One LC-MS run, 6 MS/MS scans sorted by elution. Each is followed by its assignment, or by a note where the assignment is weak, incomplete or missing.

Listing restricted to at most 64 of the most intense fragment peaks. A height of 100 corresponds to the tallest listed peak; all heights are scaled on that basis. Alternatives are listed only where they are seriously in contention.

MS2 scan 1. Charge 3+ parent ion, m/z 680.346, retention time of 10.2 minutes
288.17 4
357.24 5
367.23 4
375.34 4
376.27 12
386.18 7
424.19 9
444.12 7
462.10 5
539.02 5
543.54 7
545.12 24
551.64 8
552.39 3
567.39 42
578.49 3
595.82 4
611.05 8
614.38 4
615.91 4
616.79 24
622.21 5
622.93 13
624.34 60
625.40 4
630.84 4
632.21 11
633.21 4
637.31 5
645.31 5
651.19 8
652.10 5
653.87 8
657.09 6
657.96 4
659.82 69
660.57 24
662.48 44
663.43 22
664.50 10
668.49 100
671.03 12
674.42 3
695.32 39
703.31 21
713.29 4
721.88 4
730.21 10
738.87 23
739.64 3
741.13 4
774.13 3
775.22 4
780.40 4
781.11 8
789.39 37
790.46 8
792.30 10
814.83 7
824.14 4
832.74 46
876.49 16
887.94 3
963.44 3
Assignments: 376.27 -> y1 +K[TMT6plex], 567.39 -> y6(2+), 624.34 -> y7(2+) +N, 659.82 -> y8(2+) +A, 695.32 -> y9(2+) +A, 738.87 -> y10(2+) +S, 789.39 -> y11(2+) +T, 876.49 -> y13(2+) +SS, 622.93 -> y14(3+) +N, 288.17 -> b2 +[Acetyl]-MN, 462.10 -> b4 +SS, 792.30 -> b8, 963.44 -> b10 +NG, 653.87 -> b13(2+) +NDN, 444.12 -> b4-H2O, 545.12 -> b5-H2O, 632.21 -> b6-H2O, 703.31 -> b7-H2O, 832.74 -> b14(2+) or y12(2+)
Match: [Acetyl]-MNSSTSAANGNDNK[TMT6plex]K[TMT6plex]
Confidence: confident, 99%

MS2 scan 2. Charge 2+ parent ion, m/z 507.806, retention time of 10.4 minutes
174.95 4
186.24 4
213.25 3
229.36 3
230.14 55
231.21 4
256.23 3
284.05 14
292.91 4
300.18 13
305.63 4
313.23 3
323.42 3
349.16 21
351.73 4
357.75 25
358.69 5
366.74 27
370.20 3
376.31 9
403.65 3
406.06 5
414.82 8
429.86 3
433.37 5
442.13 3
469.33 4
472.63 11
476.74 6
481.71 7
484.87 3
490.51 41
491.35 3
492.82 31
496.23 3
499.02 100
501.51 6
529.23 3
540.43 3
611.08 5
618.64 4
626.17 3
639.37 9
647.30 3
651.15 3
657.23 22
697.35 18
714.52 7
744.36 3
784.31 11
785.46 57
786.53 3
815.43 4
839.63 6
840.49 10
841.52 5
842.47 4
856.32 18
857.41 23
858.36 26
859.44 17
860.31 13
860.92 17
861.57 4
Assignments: nothing assigned
Match: not identified

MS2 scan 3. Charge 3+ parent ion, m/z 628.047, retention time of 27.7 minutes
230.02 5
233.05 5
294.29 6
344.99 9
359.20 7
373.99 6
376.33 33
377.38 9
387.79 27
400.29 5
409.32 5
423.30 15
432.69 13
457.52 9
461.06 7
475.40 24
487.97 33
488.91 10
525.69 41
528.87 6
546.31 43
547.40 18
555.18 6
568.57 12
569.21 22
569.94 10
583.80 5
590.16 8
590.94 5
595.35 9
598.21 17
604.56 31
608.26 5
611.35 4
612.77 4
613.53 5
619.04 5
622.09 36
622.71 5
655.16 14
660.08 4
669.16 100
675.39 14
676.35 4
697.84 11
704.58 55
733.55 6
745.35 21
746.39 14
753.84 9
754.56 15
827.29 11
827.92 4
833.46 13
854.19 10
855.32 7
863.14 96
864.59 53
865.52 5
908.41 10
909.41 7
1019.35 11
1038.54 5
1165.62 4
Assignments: 376.33 -> y1 +K[TMT6plex], 475.40 -> y2 +V, 583.80 -> y9(2+), 611.35 -> b7(2+), 655.16 -> b8(2+) +S, 704.58 -> b9(2+) +V, 423.30 -> y6-H2O(2+) or b3-H2O(2+), 432.69 -> y6(2+) or b3(2+), 863.14 -> b3 or y6, 1019.35 -> y8 or b5, 622.09 -> precursor-H2O(3+), 377.38 -> y1 iso1
Match: [TMT6plex]-EK[TMT6plex]M[Oxidation]VGTTSVVK[TMT6plex]
Confidence: leaning, 65%

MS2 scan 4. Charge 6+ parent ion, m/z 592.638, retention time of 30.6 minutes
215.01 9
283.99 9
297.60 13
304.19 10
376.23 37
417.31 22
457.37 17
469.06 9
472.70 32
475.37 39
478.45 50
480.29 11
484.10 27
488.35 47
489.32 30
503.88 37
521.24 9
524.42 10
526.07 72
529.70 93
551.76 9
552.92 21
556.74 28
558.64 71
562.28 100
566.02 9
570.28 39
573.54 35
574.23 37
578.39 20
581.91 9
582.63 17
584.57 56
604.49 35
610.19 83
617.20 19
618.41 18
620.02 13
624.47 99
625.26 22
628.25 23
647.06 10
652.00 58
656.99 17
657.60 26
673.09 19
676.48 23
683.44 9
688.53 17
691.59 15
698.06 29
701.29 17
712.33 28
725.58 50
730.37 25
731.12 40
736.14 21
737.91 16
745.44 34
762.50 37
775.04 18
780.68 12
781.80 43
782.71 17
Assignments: nothing assigned
Match: not identified

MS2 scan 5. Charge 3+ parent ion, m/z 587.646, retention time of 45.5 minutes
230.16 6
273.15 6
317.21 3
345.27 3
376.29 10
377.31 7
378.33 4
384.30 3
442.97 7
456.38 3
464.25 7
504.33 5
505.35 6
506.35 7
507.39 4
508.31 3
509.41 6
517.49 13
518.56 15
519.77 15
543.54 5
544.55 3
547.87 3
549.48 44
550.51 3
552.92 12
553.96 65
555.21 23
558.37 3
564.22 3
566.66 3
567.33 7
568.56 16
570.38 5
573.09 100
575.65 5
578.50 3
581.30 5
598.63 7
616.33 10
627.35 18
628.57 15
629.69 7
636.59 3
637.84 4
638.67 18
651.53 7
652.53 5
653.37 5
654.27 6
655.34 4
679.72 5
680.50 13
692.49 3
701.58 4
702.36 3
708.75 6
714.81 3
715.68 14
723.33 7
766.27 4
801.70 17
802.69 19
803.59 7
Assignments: nothing assigned
Match: no reliable match

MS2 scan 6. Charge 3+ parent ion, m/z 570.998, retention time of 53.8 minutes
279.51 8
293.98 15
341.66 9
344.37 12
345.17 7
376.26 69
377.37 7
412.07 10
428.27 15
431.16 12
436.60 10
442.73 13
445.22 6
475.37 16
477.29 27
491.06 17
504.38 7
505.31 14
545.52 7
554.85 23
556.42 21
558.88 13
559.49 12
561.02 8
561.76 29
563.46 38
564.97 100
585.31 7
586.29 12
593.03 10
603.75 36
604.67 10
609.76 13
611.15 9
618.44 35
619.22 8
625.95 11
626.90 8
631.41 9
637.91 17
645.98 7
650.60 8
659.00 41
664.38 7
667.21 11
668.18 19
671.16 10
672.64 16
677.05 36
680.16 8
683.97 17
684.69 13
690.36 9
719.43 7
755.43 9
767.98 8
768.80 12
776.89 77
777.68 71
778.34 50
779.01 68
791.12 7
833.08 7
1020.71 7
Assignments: nothing assigned
Match: unassigned

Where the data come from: The study's record names Homo sapiens and Mus musculus. Sorted reticulocytes lysed in urea, reduced/alkylated, chloroform-methanol precipitated, Trypsin/LysC digested, TMT labeled, pooled, basic pH reversed-phase fractionated (12 fractions), nanoLC on Accucore C18, Orbitrap Lumos/Ascend with FAIMS in SPS-MS3 mode. Experimental condition: material: sorted blood reticulocytes; method: TMT multiplexed, SPS-MS3 with FAIMS; fraction: BPRP fraction 11. The digest was prepared with trypsin. Fragmentation type: CID. Expect fragment mass errors of up to 0.5 m/z.